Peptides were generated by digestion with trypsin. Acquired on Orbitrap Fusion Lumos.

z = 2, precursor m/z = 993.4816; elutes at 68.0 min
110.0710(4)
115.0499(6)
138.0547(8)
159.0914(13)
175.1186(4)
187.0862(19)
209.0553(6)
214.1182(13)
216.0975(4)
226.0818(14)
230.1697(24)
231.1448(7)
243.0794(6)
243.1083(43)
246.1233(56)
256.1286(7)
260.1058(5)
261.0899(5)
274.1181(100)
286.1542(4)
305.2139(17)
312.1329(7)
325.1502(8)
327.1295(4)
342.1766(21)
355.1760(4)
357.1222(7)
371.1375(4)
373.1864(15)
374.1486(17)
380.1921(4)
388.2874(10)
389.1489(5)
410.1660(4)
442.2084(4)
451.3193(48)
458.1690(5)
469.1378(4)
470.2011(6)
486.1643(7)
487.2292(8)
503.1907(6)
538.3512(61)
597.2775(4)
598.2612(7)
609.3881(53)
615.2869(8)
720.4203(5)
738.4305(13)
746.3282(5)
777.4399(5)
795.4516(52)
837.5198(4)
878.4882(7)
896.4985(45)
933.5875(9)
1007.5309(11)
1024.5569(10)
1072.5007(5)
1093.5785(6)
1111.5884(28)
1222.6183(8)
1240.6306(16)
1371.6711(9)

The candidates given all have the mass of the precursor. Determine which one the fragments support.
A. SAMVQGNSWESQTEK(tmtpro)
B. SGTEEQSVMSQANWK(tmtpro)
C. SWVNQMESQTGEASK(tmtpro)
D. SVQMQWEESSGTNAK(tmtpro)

Selected: C, SWVNQMESQTGEASK(tmtpro).

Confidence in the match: high
Fragment assignments: {"W immonium": 159.0914, "int. VN": 214.1182, "int. SQ": 216.0975, "int. ME-H2O": 243.0794, "int. NQ": 243.1083, "a2": 246.1233, "int. QM": 260.1058, "int. ME": 261.0899, "b2": 274.1181, "int. WV": 286.1542, "whole tag": 305.2139, "int. VNQ": 342.1766, "b3-H2O": 355.1760, "int. QME-H2O": 371.1375, "b3": 373.1864, "int. NQM": 374.1486, "int. QME": 389.1489, "y1": 451.3193, "b4-NH3": 470.2011, "b4": 487.2292, "int. NQME": 503.1907, "y2": 538.3512, "b5-H2O": 597.2775, "b5-NH3": 598.2612, "y3": 609.3881, "b5": 615.2869, "y4-H2O": 720.4203, "y4": 738.4305, "b6": 746.3282, "y5-H2O": 777.4399, "y5": 795.4516, "y6-H2O": 878.4882, "y6": 896.4985, "y7-NH3": 1007.5309, "y7": 1024.5569, "y8-H2O": 1093.5785, "y8": 1111.5884, "y9-H2O": 1222.6183, "y9": 1240.6306, "y10": 1371.6711}